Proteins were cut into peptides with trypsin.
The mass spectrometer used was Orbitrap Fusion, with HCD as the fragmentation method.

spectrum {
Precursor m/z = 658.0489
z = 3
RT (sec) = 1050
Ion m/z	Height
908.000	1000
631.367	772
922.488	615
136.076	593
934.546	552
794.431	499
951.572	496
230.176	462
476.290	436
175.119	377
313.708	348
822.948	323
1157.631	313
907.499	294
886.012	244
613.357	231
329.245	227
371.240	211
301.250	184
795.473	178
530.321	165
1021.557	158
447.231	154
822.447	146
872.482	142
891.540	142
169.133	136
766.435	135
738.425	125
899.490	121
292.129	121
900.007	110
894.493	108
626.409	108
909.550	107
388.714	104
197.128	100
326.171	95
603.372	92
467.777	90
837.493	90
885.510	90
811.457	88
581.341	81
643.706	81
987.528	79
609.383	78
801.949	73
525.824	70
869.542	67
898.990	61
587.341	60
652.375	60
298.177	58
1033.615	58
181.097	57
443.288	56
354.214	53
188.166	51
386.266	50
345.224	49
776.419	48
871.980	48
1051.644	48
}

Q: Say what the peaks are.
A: 136.076 -> Imm-Y | 169.133 -> internal VP-CO | 175.119 -> y_1 | 197.128 -> internal VP | 292.129 -> internal YQ | 313.708 -> y_5^2+ | 326.171 -> internal PVE | 329.245 -> b_1 | 354.214 -> y_3-NH3 | 371.240 -> y_3 | 386.266 -> b_2 | 443.288 -> b_3 | 467.777 -> y_8-NH3^2+ | 476.290 -> y_8^2+ | 525.824 -> y_9^2+ | 530.321 -> b_4 | 581.341 -> y_10-NH3^2+ | 609.383 -> y_5-NH3 | 613.357 -> b_5-H2O | 626.409 -> y_5 | 631.367 -> b_5 | 652.375 -> prec-NH3^3+ | 738.425 -> y_6-NH3 | 766.435 -> a_6 | 776.419 -> b_6-H2O | 794.431 -> b_6 | 822.447 -> y_15^2+ | 837.493 -> y_7-NH3 | 894.493 -> a_7 | 899.490 -> b_15^2+ | 922.488 -> b_7 | 934.546 -> y_8-NH3 | 951.572 -> y_8 | 1021.557 -> b_8 | 1033.615 -> y_9-NH3

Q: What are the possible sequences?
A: [TMT6plex]-VGGSTYQVPVEVRPVR [firm]

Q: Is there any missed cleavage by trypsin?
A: Zero.

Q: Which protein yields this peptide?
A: Small ribosomal subunit protein uS7 (rpsG, P66607), residues 80 to 95.

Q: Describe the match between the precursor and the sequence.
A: The calculated m/z equals 658.0441; accordingly, the error equals +7.3 ppm.